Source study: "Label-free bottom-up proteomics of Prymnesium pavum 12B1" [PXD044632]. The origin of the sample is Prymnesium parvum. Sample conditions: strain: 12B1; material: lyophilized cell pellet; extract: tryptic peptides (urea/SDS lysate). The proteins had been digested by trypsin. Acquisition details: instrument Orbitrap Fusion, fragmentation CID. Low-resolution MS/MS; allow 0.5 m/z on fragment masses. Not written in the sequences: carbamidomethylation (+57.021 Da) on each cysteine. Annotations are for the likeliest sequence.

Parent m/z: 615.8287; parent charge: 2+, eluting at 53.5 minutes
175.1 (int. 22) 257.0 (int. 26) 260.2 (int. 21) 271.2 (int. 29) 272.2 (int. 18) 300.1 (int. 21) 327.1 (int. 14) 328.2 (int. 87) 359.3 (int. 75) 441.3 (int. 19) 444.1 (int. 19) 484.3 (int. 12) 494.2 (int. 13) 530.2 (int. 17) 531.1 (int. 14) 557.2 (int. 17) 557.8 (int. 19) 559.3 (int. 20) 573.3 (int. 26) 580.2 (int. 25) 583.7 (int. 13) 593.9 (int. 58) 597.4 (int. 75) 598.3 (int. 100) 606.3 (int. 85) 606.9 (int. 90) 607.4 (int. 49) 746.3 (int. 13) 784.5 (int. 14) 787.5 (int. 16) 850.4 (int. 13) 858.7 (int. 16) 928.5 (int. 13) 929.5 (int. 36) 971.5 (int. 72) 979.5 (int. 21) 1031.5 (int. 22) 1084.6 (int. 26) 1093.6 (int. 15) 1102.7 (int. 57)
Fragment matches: 260.2 y2 +IK | 787.5 y7 | 1031.5 y9 +ED | 1102.7 y10 +A | 444.1 b4 | 559.3 b5 +D | 971.5 b9 | 1084.6 b10 +I | 606.9 precursor-H2O²⁺
Peptide: KAEDDDLALIK
Probability correct: 99%
Calculated monoisotopic mass: 1229.6503 Da
Intensity explained: 26%
Bonds covered: 6 of 10
Protein match: Uncharacterized protein (AB1Y20_005106, A0AB34J587)
Protein positions: 284-294
Organism: Prymnesium parvum
Stretches of unproven order: E3-D4, D6-L9